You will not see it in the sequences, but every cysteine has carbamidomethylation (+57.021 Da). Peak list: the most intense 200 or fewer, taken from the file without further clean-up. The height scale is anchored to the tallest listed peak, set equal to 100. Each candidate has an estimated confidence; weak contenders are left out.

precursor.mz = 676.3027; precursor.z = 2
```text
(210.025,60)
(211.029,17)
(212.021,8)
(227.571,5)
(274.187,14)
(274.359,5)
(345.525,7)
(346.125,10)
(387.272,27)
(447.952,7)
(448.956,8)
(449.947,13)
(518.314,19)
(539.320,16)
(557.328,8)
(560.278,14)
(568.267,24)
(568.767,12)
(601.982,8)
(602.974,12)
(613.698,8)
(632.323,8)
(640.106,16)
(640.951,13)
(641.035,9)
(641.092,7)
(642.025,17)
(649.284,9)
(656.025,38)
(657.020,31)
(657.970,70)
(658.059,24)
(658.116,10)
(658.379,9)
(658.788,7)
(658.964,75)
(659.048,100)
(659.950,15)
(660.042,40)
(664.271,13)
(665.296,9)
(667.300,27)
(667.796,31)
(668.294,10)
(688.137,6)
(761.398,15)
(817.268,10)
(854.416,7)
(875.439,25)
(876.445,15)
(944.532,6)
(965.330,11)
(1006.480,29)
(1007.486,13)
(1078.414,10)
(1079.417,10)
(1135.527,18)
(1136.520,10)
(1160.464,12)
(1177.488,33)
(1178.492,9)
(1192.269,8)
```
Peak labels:
| m/z | ion |
|---|---|
| 274.187 | y2 |
| 387.272 | y3 |
| 518.314 | y4 |
| 761.398 | y6 |
| 875.439 | y7 |
| 1006.480 | y8 |
| 1135.527 | y9 |
| 568.267 | y9^2+ |
| 346.125 | b3 |
| 965.330 | b8 |
| 1078.414 | b9 |
| 1177.488 | b10 |
| 817.268 | b7-NH3 |
| 1160.464 | b10-NH3 |
| 667.300 | prec-H2O^2+ |
| 667.796 | prec-NH3^2+ |
| 568.767 | y9^2+ 13C |
| 668.294 | prec-NH3^2+ 13C |
| 876.445 | y7 13C |
| 1007.486 | y8 13C |
| 1079.417 | b9 13C |
| 1178.492 | b10 13C |
First choice: SEEMNDQMLVR
Confidence in the match: 0.99
Chemical formula: C53H90N16O21S2
Calculated mass: 1350.5908 Da
Error: +0.0 ppm
Intensity explained: 34%
Backbone bonds with an ion: 8 of 10
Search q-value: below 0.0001
Measured neutral mass: 1350.591 Da
Stretches of unproven order: S1-E2, D6-Q7

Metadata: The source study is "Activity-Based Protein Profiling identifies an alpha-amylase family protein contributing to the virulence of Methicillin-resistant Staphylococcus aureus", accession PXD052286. Sample origin: Staphylococcus aureus. Experimental condition: strain: USA300 JE2; material: cells; medium: tryptic soy agar with 100 mM MgCl2; time: 24 h growth; extract: streptavidin enrichment of probe-labelled proteins. Proteins were proteolysed with trypsin. The peptide ions were fragmented by CID; the mass spectrometer was LTQ Orbitrap.